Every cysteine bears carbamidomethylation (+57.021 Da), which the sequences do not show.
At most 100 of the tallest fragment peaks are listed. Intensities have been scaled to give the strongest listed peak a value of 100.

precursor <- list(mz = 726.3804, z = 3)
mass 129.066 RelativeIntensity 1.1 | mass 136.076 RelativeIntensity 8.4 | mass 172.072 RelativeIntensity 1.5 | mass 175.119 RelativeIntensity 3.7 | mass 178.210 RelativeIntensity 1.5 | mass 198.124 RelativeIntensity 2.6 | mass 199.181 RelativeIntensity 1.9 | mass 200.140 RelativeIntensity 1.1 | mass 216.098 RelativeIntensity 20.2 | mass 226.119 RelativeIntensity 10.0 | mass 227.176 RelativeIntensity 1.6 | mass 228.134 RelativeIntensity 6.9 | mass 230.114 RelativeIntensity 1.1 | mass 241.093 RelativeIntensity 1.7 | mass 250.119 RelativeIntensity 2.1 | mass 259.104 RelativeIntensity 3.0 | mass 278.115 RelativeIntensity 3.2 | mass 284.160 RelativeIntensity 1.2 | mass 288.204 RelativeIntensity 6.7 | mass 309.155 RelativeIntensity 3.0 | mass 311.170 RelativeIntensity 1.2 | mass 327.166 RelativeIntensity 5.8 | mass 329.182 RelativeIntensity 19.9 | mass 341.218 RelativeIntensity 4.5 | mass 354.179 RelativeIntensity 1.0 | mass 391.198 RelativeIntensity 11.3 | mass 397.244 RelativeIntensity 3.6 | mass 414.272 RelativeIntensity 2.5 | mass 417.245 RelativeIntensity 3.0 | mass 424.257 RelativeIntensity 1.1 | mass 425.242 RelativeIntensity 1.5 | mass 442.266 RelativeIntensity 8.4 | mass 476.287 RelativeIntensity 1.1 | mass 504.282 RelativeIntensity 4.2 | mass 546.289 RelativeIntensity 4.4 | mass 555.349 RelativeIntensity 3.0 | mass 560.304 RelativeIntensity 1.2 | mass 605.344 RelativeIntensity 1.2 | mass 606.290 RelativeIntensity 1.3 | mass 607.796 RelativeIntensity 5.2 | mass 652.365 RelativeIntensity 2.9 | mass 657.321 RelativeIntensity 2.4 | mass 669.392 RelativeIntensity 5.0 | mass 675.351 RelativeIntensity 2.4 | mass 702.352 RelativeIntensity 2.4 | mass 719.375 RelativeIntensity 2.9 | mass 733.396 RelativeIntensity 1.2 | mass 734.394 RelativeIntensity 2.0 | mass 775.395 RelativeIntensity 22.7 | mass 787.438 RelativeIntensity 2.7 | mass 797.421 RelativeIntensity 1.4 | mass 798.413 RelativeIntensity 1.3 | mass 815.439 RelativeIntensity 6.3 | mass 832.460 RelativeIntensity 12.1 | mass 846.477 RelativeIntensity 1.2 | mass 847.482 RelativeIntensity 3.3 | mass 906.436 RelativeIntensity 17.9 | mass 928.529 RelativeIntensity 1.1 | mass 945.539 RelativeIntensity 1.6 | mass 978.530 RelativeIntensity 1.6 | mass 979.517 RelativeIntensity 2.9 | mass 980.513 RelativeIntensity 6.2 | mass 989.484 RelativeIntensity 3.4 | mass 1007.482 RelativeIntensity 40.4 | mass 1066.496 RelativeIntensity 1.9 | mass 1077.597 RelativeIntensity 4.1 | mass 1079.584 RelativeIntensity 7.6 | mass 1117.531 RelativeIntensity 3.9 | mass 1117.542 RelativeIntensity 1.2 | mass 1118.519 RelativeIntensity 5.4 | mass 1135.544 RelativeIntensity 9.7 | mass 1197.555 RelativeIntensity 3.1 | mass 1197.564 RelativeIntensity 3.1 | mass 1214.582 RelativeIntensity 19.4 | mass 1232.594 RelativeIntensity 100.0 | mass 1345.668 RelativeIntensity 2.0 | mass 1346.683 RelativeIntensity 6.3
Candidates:
- TNLIINYLPQTMTQEEIR (confidence 0.99)
Calculated mass: 2176.1198 Da
Error: -0.2 ppm
Residues whose order the peaks leave open: T1-N2, T13-Q14
Fragment matches:
136.076	immonium Y
175.119	y1
198.124	internal-PQ-28
199.181	internal-LI-28
200.140	internal-NL-28
216.098	b2
226.119	internal-PQ
227.176	internal-LI
228.134	internal-NL
230.114	internal-QT
250.119	internal-NY-28
278.115	internal-NY
288.204	y2
309.155	internal-PQT-18
311.170	b3-18
327.166	internal-PQT
329.182	b3
341.218	internal-NLI
391.198	internal-INY
414.272	a4
417.245	y3
424.257	b4-18
425.242	b4-17
442.266	b4
504.282	internal-IINY
546.289	y4
555.349	b5
607.796	y10-18^2
652.365	b6-17
657.321	y5-17
669.392	b6
775.395	y6
815.439	b7-17
832.460	b7
906.436	y7
945.539	b8
1007.482	y8
1117.531	y9-18
1118.519	y9-17
1135.544	y9
1214.582	y10-18
1232.594	y10
1345.668	y11

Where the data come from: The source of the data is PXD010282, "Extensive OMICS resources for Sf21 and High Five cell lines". Organisms in this study: Spodoptera frugiperda and Trichoplusia ni. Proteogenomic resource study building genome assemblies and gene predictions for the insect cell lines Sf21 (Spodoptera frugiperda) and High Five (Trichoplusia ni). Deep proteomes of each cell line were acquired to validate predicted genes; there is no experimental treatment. The sample was digested using trypsin. The peak lists were processed by MaxQuant, which moves fragments of known charge to their 1+ m/z.